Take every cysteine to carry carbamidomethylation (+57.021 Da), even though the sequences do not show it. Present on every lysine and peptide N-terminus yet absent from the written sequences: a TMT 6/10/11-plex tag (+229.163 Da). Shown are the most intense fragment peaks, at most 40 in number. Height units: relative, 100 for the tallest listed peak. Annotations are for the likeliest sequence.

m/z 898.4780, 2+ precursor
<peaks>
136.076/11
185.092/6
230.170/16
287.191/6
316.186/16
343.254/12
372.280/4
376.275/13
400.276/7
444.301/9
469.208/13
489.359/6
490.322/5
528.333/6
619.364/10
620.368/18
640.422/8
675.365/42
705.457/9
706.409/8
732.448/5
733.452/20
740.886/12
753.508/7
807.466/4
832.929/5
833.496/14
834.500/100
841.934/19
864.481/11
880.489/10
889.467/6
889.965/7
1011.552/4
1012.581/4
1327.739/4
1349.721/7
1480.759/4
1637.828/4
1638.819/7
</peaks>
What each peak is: [(230.170, "tag ion"), (287.191, "b1"), (316.186, "y3"), (372.280, "a2"), (400.276, "b2"), (528.333, "b3"), (889.467, "precursor-H2O^2"), (889.965, "precursor-NH3^2"), (1349.721, "b11"), (1480.759, "b12")]
Shortlist: {"GLQATSVQVVDMPSL with a sodium ion in place of a proton (+21.982 Da) (unlocalised)": 0.40}

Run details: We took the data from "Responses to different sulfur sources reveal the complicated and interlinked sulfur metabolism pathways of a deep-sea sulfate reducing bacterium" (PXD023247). The sample material stems from Oceanidesulfovibrio marinus. The proteins had been digested by trypsin. These are HCD spectra acquired on Q Exactive Plus.